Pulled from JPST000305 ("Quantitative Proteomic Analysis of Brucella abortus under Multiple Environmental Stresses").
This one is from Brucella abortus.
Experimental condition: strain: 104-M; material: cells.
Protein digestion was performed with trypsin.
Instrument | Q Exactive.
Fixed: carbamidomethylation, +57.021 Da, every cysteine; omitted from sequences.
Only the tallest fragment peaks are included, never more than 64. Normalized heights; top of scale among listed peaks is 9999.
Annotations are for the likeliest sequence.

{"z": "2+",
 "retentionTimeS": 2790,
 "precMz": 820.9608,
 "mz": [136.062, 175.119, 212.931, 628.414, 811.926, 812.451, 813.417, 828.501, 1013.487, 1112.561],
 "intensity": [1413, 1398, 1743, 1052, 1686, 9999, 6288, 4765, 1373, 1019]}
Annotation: y1 +R at 175.119, y5 at 628.414, y7 +AE at 828.501, b7 at 813.417, b9 +AE at 1013.487, b10 +V at 1112.561, precursor-NH3++ at 812.451
Peptide: RVNQLSDAEVLQIR
Confidence: 90%
Other contenders: none
Modified residues: none
Elemental formula: C69H121N23O23
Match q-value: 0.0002
Observed mass: 1639.907 Da